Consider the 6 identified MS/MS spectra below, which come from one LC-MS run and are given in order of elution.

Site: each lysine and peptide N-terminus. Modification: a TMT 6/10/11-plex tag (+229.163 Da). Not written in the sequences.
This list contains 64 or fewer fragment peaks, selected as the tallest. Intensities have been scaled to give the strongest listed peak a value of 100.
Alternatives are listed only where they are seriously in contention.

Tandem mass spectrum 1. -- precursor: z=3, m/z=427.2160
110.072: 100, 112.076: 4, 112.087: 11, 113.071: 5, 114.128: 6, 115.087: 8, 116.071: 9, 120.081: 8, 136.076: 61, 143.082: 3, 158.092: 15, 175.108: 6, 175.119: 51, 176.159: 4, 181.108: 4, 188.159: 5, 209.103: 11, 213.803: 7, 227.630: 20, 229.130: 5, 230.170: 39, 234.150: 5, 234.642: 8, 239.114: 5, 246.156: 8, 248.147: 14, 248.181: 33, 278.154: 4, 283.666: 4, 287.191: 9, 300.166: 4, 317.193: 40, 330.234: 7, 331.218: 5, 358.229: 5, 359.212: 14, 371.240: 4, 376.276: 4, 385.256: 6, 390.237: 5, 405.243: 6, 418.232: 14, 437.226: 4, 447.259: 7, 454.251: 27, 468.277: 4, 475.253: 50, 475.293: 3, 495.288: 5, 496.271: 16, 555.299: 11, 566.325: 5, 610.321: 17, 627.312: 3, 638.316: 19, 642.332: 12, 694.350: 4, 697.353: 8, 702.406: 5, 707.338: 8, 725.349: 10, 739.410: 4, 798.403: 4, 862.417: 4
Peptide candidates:
1) GMGYSTHAAR: 99%
Mass error: -6.3 ppm | Share of listed intensity explained: 73% | Observed mass: 1278.626 Da
Fragment ions: immonium H at 110.072, immonium Y at 136.076, y1 at 175.119, b3 at 475.253, y3 at 317.193, cleaved tag at 230.170, y4 at 454.251, y4++ at 227.630, b4 at 638.316, a4 at 610.321, y1-NH3 at 158.092, b2 at 418.232, y6 at 642.332, immonium R-NH3 at 112.087, int(HA) at 209.103, y5 at 555.299, b5 at 725.349, b1 at 287.191, y2 at 246.156, int(AA-CO) at 115.087, b5-H2O at 707.338, a5 at 697.353, a3 at 447.259, int(TH) at 239.114, a2 at 390.237, y2-NH3 at 229.130, y3-NH3 at 300.166, int(HA-CO) at 181.108, y8 at 862.417, y4-NH3 at 437.226, y5++ at 278.154, int(AA) at 143.082

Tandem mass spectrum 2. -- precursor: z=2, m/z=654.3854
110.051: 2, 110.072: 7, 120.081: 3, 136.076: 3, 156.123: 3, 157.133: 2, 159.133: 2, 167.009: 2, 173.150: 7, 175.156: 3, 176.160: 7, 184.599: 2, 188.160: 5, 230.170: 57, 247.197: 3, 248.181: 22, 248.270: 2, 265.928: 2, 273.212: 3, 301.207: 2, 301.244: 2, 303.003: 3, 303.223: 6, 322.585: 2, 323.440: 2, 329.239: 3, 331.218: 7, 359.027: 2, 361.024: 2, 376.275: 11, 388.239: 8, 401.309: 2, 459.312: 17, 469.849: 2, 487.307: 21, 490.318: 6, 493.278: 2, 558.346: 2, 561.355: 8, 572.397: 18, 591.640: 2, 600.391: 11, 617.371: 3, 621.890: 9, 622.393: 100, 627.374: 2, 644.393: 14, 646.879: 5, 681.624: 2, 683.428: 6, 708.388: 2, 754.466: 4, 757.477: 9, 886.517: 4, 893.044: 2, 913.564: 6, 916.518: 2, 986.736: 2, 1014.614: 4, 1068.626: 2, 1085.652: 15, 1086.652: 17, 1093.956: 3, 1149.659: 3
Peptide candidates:
1) TGVIM(+15.99)ANK: 99%
Mass error: -9.3 ppm | Share of listed intensity explained: 63% | Taxon: Equus caballus | Observed mass: 1306.756 Da
Fragment ions: precursor-CH4SO++ at 622.393, cleaved tag at 230.170, b3 at 487.307, a4 at 572.397, a3 at 459.312, y4-CH4SO at 644.393, b4 at 600.391, y1 at 376.275, y5-CH4SO at 757.477, b2 at 388.239, y3 at 561.355, b1 at 331.218, y7-CH4SO at 913.564, y2 at 490.318, b5-CH4SO at 683.428, a1 at 303.223, b6-CH4SO at 754.466, y4 at 708.388

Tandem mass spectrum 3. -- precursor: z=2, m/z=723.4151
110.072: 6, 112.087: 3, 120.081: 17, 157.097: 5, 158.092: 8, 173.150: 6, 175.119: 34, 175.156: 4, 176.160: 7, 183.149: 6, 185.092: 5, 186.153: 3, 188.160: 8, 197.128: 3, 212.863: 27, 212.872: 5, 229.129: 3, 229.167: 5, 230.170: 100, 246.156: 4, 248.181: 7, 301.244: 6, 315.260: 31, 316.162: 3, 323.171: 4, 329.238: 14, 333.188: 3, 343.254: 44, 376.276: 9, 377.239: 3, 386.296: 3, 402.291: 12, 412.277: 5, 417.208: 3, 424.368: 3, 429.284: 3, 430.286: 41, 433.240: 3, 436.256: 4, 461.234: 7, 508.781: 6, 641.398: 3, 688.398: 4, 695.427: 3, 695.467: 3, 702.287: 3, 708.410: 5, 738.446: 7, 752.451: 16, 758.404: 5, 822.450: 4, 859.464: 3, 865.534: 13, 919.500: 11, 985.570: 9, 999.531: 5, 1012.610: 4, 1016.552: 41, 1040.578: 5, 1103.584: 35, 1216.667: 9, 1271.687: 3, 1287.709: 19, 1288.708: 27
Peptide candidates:
1) LSPPAGLFTSAR: 99%
Mass error: -5.8 ppm | Share of listed intensity explained: 66% | Taxon: Equus caballus | Observed mass: 1444.816 Da
Fragment ions: cleaved tag at 230.170, b1 at 343.254, y10 at 1016.552, b2 at 430.286, y11 at 1103.584, y1 at 175.119, a1 at 315.260, immonium F at 120.081, b6 at 752.451, b7 at 865.534, a2 at 402.291, y9 at 919.500, y1-NH3 at 158.092, y10++ at 508.781, y10-NH3 at 999.531, int(SP-CO) at 157.097, b2-H2O at 412.277, int(SP) at 185.092, int(PPAGL) at 436.256, y2 at 246.156, y8 at 822.450, b8 at 1012.610, int(PPAG) at 323.171, b5 at 695.427, immonium R-NH3 at 112.087, y3-NH3 at 316.162, y3 at 333.188, y2-NH3 at 229.129, y4-NH3 at 417.208

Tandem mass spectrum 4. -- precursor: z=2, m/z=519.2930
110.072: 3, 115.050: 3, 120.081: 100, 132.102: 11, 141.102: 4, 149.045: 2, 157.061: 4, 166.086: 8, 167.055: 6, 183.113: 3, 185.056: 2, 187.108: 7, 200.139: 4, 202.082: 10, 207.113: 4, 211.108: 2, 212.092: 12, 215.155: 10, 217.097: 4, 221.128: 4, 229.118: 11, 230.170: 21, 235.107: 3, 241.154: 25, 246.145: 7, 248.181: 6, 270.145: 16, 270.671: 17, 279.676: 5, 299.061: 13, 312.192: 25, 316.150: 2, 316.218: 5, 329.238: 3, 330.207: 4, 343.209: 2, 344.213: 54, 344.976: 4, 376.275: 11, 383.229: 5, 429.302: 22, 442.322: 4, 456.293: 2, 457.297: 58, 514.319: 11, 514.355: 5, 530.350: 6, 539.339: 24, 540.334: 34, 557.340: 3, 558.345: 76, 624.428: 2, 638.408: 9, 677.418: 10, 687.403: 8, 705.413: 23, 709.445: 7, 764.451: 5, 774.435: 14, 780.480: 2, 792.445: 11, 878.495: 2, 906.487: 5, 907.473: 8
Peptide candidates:
1) NITFSNL: 99%
Mass error: -4.0 ppm | Share of listed intensity explained: 64% | Taxon: Equus caballus | Observed mass: 1036.571 Da
Fragment ions: immonium F at 120.081, b3 at 558.345, b2 at 457.297, b1 at 344.213, b3-H2O at 540.334, b4 at 705.413, a2 at 429.302, cleaved tag at 230.170, b5-H2O at 774.435, y2-NH3 at 229.118, y1 at 132.102, b5 at 792.445, int(SN) at 202.082, a4 at 677.418, b4-H2O at 687.403, y2 at 246.145, a3 at 530.350, a5 at 764.451, a1 at 316.218, b6 at 906.487, int(FS-CO) at 207.113, int(FS-H2O) at 217.097, int(FS) at 235.107, a6 at 878.495, y3-NH3 at 316.150

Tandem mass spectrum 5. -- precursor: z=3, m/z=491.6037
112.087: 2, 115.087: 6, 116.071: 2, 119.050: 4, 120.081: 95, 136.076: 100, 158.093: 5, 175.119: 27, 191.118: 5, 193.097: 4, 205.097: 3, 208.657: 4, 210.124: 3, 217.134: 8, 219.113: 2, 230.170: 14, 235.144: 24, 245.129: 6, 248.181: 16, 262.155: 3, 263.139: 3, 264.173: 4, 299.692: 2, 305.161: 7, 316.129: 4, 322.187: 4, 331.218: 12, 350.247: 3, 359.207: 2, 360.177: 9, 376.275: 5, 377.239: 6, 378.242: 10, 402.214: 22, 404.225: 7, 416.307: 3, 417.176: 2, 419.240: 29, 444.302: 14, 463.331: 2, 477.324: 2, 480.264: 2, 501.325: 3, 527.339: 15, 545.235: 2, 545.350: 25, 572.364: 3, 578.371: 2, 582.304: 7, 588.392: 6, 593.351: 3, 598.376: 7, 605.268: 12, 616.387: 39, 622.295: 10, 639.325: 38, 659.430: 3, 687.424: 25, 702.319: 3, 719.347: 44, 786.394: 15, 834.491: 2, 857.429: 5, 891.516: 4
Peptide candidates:
1) TITAAFGYPFR: 99%
Mass error: -9.1 ppm | Share of listed intensity explained: 74% | Observed mass: 1471.789 Da
Fragment ions: immonium Y at 136.076, immonium F at 120.081, b4 at 616.387, y5 at 639.325, y3 at 419.240, y1 at 175.119, b5 at 687.424, b3 at 545.350, y3-NH3 at 402.214, b3-H2O at 527.339, y6 at 786.394, cleaved tag at 230.170, b2 at 444.302, b1 at 331.218, y5-NH3 at 622.295, int(PF-CO) at 217.134, y2-NH3 at 305.161, y4 at 582.304, b4-H2O at 598.376, int(PF) at 245.129, a4 at 588.392, int(AF-CO) at 191.118, y1-NH3 at 158.093, y7 at 857.429, y2 at 322.187, b7 at 891.516, a2 at 416.307, a5 at 659.430, int(FG) at 205.097, y3++ at 210.124, int(AF) at 219.113, b6 at 834.491, immonium R-NH3 at 112.087

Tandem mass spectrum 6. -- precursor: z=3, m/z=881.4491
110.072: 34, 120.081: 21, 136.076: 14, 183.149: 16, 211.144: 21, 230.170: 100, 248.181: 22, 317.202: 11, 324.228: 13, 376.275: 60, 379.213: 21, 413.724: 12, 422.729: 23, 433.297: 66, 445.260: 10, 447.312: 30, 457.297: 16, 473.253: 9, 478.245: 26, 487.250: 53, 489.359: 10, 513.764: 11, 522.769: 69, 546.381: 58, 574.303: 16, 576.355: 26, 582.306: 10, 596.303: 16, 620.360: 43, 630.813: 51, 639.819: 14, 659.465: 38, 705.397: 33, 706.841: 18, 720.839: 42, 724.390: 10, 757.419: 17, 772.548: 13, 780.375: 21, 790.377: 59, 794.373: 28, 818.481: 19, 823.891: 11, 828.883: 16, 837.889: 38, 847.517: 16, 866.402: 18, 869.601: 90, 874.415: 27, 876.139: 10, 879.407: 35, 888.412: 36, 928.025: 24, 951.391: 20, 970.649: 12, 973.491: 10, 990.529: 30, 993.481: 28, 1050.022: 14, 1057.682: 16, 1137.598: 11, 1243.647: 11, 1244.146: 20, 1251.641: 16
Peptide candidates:
1) NLYHSEAFSINFGDIEEAK: 99%
Mass error: -6.6 ppm | Share of listed intensity explained: 46% | Observed mass: 2641.325 Da
Fragment ions: cleaved tag at 230.170, b7++ at 522.769, y1 at 376.275, b6++ at 487.250, b9-H2O++ at 630.813, b3 at 620.360, immonium H at 110.072, y4 at 705.397, y7 at 990.529, y2 at 447.312, b6-H2O++ at 478.245, y3 at 576.355, b5++ at 422.729, immonium F at 120.081, b4++ at 379.213, y5 at 818.481, b4 at 757.419, y9 at 1251.641, b2 at 457.297, b8++ at 596.303, immonium Y at 136.076, b9++ at 639.819, b5-H2O++ at 413.724, y8 at 1137.598, b7-H2O++ at 513.764, b6 at 973.491

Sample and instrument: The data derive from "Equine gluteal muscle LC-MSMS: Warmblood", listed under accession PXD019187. Species sampled: Equus caballus. Experimental condition: strain: Warmblood; material: gluteus medius muscle; mixed groups: myofibrillar myopathy and control horses in one TMT10 set; extract: RIPA buffer protein extract, tryptic peptides. Digestion enzyme: trypsin. MS used: Q Exactive HF.